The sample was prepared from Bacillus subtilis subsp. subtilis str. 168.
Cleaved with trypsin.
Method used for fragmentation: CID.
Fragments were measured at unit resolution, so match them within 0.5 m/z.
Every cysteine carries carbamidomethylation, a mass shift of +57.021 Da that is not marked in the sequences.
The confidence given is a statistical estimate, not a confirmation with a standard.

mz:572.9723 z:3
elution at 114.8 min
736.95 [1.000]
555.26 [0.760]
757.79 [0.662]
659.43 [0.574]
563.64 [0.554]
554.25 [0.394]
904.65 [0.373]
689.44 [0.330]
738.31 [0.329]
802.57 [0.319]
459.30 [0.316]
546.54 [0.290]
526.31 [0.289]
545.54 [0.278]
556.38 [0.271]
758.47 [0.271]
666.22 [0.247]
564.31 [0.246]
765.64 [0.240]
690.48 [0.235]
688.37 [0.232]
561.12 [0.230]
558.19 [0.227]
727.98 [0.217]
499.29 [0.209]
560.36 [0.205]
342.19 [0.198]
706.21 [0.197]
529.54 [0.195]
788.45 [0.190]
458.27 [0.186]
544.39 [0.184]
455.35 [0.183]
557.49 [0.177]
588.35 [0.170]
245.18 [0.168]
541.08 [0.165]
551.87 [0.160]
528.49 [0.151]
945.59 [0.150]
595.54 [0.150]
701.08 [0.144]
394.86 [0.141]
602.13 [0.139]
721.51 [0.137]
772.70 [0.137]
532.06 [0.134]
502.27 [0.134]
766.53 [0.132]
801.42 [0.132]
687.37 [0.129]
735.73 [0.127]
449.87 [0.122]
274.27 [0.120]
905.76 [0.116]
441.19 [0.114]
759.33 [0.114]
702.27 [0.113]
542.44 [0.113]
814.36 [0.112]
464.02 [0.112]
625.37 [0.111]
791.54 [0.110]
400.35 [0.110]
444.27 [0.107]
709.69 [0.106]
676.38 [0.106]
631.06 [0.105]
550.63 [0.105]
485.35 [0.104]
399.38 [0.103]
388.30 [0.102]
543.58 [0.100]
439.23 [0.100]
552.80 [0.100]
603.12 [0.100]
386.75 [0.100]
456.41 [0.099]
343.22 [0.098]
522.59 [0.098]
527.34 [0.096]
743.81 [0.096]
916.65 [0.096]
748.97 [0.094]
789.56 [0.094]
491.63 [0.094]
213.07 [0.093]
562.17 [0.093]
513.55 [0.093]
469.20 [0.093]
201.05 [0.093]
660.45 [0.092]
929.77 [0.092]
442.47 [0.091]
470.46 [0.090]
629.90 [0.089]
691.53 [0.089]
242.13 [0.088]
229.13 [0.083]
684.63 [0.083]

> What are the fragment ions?
388.30 [y4] | 459.30 [y5 +A] | 659.43 [y7 +SI] | 386.75 [y8²⁺ +I] | 631.06 [y13²⁺] | 688.37 [y14²⁺ +D] | 736.95 [y15²⁺ +P] | 245.18 [b2 +MI] | 342.19 [b3 +P] | 588.35 [b5 +DM] | 629.90 [b12²⁺] | 554.25 [y6-H2O] | 660.45 [y7 M+1]

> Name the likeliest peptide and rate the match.
MIPDMATGQISIALGAK
ID confidence: very high, 99%

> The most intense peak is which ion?
m/z 736.95 is due to y15²⁺, that is, the last 15 residues (PDMATGQISIALGAK), charge 2+.

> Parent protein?
3-oxoacyl-[acyl-carrier-protein] synthase 2 (fabF, O34340), residues 138 to 154.

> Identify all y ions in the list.
y4, y5, y7, y8, y13, y14 and y15.